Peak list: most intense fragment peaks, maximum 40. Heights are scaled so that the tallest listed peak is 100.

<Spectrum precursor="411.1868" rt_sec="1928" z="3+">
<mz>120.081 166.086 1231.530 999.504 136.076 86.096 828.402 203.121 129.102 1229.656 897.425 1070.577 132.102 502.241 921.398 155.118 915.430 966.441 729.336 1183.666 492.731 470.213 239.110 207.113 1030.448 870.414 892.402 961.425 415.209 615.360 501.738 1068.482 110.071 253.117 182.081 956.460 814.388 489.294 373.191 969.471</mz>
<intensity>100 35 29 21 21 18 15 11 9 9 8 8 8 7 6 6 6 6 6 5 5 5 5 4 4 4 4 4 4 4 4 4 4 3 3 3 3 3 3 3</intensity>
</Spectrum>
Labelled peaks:
166.086	y1 +F
253.117	y2 +S
502.241	b4
373.191	b6++ +KD
892.402	b7 +M[Oxidation]
1068.482	y9-CH4SO
828.402	b7-CH4SO
915.430	b8-CH4SO
961.425	b8-H2O
203.121	a2
120.081	immonium F
Candidates:
#1 VMRDKDM[Oxidation]SSF (very likely, 90%)
#2 VM[Oxidation]RDKDMSSF (long shot, 5%)
These differ only in where the modification sits.
Modifications: oxidation on M7
Chemical formula: C50H82N14O18S2
Explained intensity: 46%
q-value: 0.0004
Species: Homo sapiens
Order not fixed by the main ion series: V1-D4, K5-D6

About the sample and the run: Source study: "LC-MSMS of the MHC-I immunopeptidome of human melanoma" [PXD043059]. Taxon: Homo sapiens. Sample conditions: extract: MHC class I immunoprecipitated peptides. No digest: the peptides were measured without adding a protease. Acquisition was done on orbitrap.